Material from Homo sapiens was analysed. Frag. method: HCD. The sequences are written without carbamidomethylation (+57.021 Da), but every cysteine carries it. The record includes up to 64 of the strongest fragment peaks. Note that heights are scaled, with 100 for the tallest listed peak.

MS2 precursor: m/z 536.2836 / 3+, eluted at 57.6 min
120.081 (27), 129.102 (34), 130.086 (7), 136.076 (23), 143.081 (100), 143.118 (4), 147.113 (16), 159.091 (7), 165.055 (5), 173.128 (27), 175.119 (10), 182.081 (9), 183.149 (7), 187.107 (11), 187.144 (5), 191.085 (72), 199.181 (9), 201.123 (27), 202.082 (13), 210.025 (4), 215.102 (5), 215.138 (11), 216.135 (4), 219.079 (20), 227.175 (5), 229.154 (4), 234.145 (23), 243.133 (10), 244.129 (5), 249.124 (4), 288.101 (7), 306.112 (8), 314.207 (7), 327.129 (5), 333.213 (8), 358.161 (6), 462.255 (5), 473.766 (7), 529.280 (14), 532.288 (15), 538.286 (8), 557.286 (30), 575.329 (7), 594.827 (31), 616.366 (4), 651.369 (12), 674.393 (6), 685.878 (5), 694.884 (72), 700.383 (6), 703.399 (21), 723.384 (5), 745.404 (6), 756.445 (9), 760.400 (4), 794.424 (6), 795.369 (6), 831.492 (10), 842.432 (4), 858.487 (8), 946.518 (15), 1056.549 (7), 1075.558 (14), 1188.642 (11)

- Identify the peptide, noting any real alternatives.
  SMSLLEDKGLAEVSK
Probability: 0.99

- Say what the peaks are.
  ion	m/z
y1-H2O+	129.102
y1-NH3+	130.086
y1+	147.113
int. SL-CO	173.128
int. VS	187.107
a2+	191.085
int. LL-CO	199.181
int. SL	201.123
int. LE-CO	215.138
y2-H2O+	216.135
b2+	219.079
int. LL	227.175
y2+	234.145
int. LE	243.133
int. DK	244.129
b3-H2O+	288.101
b3+	306.112
int. SLL	314.207
y3+	333.213
int. LED	358.161
y4+	462.255
y9++	473.766
y10-H2O++	529.280
y10++	538.286
y11++	594.827
y12++	651.369
y13-H2O++	685.878
y13++	694.884
y7+	703.399
y14++	760.400
y8+	831.492
y9+	946.518
y10+	1075.558
y11+	1188.642